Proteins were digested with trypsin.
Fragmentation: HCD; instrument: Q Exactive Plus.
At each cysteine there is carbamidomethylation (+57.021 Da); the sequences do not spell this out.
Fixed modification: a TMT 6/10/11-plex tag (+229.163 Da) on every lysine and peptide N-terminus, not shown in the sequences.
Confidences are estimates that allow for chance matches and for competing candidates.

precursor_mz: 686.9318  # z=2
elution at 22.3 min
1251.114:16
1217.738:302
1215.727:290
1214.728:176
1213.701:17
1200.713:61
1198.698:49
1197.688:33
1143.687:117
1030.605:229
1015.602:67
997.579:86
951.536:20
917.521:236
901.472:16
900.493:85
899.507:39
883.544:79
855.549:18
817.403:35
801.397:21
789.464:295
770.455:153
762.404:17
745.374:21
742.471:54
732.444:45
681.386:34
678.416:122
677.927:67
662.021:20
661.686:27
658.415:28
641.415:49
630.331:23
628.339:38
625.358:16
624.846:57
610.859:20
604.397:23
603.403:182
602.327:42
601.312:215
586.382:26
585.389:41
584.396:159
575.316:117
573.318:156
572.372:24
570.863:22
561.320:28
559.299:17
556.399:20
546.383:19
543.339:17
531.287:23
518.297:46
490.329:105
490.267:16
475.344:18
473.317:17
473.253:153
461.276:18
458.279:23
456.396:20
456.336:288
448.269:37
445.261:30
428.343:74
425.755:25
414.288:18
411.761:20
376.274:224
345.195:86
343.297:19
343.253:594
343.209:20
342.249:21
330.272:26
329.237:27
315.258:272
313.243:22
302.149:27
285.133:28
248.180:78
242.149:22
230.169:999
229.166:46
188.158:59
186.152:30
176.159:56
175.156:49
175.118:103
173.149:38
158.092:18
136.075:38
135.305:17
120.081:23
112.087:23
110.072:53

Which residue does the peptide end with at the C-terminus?
K (lysine).

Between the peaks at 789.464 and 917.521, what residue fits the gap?
A difference of 128.057 is observed; it matches glutamine (Q), residue mass 128.059.

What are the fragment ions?
230.169 cleaved tag
242.149 internal-IQ
315.258 a1
343.253 b1
376.274 y1
428.343 a2
456.336 b2
556.399 a3
584.396 b3
585.389 y3-H2O
586.382 y3-NH3
603.403 y3
641.415 b4
677.927 p-H2O++
678.416 p-NH3++
732.444 y4
770.455 b5
789.464 y5
855.549 a6
883.544 b6
899.507 y6-H2O
900.493 y6-NH3
917.521 y6
997.579 b7
1030.605 y7

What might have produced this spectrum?
LIQGELNK
Certainty: 99%

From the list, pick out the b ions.
b1, b2, b3, b4, b5, b6 and b7.